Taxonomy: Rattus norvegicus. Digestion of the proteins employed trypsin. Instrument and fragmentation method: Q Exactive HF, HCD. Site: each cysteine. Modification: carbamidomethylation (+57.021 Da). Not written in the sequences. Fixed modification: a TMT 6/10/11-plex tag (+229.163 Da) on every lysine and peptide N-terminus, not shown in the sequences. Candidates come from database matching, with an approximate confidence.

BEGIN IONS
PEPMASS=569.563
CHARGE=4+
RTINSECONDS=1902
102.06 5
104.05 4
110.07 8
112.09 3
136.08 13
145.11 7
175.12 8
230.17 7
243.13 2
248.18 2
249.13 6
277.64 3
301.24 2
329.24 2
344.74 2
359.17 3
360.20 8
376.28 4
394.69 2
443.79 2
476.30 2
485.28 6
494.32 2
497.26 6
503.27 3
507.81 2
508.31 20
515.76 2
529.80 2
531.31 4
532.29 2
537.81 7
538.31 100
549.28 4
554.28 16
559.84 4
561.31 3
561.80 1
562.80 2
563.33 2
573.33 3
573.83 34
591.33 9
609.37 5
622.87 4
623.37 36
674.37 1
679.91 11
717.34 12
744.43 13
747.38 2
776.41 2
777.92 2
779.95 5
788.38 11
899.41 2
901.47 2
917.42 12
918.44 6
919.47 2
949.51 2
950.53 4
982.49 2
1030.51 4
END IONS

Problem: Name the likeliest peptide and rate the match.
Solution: TKPTEMVIEAYGHGQR - high, 99%

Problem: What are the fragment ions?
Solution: 175.12 is y1; 360.20 is y3; 497.26 is y4; 249.13 is y4²⁺; 554.28 is y5; 277.64 is y5²⁺; 717.34 is y6; 359.17 is y6²⁺; 788.38 is y7; 394.69 is y7²⁺; 917.42 is y8; 1030.51 is y9; 515.76 is y9²⁺; 344.74 is b2²⁺; 443.79 is b4²⁺; 508.31 is b5²⁺; 573.83 is b6²⁺; 623.37 is b7²⁺; 679.91 is b8²⁺; 744.43 is b9²⁺; 779.95 is b10²⁺; 899.41 is y8-H2O; 949.51 is b13-H2O²⁺; 243.13 is int IE; 102.06 is E immonium; 104.05 is M immonium; 110.07 is H immonium; 112.09 is R-NH3 immonium; 136.08 is Y immonium; 230.17 is cleaved tag